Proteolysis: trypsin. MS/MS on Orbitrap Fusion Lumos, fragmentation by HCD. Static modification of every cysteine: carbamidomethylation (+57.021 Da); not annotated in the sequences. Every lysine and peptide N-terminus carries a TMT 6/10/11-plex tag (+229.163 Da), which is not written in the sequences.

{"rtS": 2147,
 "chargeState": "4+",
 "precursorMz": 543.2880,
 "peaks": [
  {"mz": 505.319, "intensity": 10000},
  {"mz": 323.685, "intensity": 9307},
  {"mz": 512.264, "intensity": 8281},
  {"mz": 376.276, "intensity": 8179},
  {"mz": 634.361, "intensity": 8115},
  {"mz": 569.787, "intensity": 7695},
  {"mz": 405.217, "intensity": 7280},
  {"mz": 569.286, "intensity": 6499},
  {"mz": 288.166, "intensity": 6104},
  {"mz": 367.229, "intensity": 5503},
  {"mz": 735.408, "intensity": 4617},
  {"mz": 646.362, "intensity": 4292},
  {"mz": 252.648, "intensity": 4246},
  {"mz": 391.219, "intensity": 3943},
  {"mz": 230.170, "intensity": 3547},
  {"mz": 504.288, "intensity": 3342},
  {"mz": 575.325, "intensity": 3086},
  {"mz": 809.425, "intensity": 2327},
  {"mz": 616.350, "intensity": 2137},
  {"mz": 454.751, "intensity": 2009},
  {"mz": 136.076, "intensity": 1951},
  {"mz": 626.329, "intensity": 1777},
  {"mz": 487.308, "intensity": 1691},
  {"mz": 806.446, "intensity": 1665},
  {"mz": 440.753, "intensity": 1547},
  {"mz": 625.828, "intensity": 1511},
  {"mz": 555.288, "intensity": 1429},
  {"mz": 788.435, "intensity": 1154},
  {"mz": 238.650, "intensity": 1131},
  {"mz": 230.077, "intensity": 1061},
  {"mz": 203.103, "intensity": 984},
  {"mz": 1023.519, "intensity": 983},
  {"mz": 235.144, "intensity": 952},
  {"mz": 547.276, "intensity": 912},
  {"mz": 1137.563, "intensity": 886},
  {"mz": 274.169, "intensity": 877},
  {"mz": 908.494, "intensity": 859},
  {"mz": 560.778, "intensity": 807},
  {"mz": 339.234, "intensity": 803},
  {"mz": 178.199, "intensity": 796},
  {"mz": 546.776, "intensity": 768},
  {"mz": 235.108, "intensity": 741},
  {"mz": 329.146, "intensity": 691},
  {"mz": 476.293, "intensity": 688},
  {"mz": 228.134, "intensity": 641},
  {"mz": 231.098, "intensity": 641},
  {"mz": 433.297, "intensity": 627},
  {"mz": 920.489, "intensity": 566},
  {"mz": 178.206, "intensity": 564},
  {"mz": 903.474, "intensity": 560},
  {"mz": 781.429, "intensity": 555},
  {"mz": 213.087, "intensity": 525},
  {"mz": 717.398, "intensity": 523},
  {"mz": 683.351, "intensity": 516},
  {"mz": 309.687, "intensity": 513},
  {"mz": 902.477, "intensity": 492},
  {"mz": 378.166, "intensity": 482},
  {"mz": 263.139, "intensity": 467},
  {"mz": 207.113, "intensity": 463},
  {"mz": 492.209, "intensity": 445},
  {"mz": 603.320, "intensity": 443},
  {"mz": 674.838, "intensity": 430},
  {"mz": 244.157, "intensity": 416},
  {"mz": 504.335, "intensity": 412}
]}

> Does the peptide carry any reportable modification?
Yes - deamidation on N7.

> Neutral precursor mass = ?
The neutral mass is 2169.123 Da, from (m/z − 1.00728) × 4.

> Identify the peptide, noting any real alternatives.
- HHAAYVN(deam)NLNATEEK [0.98]

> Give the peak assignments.
505.319	y2
323.685	b4++
512.264	b7++
376.276	y1
634.361	y3
569.787	b8++ M+1
405.217	b5++
569.286	b8++
288.166	b3++
367.229	b1
735.408	y4
646.362	b4
252.648	b2++
230.170	intact tag
504.288	b2
575.325	b3
809.425	b5
616.350	y3-H2O
454.751	b6++
136.076	imm Y
626.329	b9++ M+1
487.308	y2-H2O
806.446	y5
625.828	b9++
788.435	y5-H2O
230.077	int(N(deam)N)
203.103	int(TE-CO)
1023.519	b7
235.144	int(YV-CO)
1137.563	b8
908.494	b6
560.778	b8-NH3++
339.234	a1
235.108	int(AY)
329.146	int(VN(deam)N)
476.293	a2
228.134	int(NL)
231.098	int(TE)
920.489	y6
903.474	y6-H2O M+1
781.429	a5
213.087	int(TE-H2O)
717.398	y4-H2O
902.477	y6-H2O
378.166	int(YVN(deam))
263.139	int(YV)
207.113	int(AY-CO)
492.209	int(YVN(deam)N)
244.157	y2-H2O++

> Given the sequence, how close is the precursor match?
The computed m/z is 543.2878; the error is therefore +0.4 ppm.